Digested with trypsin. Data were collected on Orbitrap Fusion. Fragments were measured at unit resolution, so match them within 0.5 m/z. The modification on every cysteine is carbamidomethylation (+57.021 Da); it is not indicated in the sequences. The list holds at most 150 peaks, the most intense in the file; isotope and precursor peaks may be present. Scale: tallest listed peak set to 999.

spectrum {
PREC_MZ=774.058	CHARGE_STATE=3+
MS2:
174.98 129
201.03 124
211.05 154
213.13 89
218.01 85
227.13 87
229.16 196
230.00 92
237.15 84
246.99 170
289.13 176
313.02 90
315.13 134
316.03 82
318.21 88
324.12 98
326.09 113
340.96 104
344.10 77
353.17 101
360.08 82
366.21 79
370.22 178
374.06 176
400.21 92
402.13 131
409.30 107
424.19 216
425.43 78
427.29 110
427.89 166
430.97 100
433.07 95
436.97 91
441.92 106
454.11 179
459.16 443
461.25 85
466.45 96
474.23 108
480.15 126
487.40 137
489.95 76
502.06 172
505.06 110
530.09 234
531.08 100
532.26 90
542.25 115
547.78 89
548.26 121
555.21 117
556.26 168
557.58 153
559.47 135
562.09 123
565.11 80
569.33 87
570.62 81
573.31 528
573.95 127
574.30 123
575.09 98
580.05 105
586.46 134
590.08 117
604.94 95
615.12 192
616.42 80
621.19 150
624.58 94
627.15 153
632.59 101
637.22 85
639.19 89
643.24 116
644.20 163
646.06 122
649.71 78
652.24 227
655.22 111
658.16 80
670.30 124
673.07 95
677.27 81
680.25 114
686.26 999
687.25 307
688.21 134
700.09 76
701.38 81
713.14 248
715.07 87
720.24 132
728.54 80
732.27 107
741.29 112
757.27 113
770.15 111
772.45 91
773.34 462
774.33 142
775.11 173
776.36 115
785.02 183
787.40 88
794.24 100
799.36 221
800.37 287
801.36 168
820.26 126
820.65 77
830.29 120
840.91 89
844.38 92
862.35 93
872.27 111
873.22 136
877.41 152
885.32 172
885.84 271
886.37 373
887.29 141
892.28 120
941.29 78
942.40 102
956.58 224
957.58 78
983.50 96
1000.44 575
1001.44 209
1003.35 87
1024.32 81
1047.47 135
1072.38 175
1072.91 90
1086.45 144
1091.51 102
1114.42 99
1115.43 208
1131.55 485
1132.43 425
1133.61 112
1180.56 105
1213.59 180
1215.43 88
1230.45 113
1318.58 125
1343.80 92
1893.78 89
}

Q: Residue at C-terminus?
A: The residue is arginine (R).

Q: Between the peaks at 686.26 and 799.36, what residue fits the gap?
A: That is a gap of 113.10, so it matches leucine or isoleucine (L/I) (residue mass 113.08).

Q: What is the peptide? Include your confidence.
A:
  LDNPDYTALSVMNSILNGLGGR: 99%

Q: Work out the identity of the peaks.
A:
174.98	y(1)
201.03	a(2)
211.05	b(2)-H2O
289.13	y(3)
344.10	y(7)²⁺
402.13	y(4)
459.16	y(5)
555.21	b(5) or y(6)-H2O
573.31	y(6)
686.26	y(7)
687.25	y(7) M+1
700.09	b(6)-H2O
799.36	y(8)
872.27	b(8)-H2O
873.22	b(8)-NH3
886.37	y(9)
887.29	y(9) M+1
941.29	y(18)²⁺
1000.44	y(10)
1001.44	y(10) M+1
1003.35	b(9)
1072.38	b(10)-H2O
1131.55	y(11)
1132.43	y(11) M+1

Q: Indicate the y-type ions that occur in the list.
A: y1, y3, y4, y5, y6, y7, y8, y9, y10, y11 and y18.

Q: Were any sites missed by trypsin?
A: No site was missed.